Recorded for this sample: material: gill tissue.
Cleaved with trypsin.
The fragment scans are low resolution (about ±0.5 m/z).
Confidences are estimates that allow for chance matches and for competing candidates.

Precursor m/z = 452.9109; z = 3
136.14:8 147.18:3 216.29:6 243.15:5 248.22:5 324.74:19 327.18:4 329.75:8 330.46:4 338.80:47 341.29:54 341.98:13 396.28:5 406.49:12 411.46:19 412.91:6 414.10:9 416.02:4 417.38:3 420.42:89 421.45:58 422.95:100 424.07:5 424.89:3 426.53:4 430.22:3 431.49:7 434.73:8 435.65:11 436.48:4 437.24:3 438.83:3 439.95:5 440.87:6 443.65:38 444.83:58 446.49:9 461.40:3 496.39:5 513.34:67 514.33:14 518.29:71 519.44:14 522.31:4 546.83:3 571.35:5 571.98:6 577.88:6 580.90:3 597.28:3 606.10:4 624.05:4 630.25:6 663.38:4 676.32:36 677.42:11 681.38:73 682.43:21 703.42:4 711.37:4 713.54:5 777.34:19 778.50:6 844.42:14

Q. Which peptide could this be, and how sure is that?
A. SKPTVYYGNTVK
P(correct): 0.99

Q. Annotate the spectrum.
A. 147.18 is y1 | 461.40 is y4 | 518.29 is y5 | 681.38 is y6 | 341.29 is y6^2 | 844.42 is y7 | 422.95 is y7^2 | 571.35 is y10^2 | 513.34 is b5 | 676.32 is b6 | 338.80 is b6^2 | 420.42 is b7^2 | 663.38 is y6-18 | 396.28 is b4-18 | 411.46 is b7-18^2 | 136.14 is imm(Y) | 514.33 is b5 iso1 | 519.44 is y5 iso1 | 677.42 is b6 iso1 | 682.43 is y6 iso1

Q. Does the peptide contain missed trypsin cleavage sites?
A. It has none.

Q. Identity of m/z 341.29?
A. That's y6^2 at m/z 341.29, in other words the last 6 residues (YGNTVK), charge 2+.

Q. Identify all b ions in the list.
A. b5, b6 and b7.

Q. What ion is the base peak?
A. The peak at m/z 422.95 belongs to y7^2, i.e. the last 7 residues (YYGNTVK), charge 2+.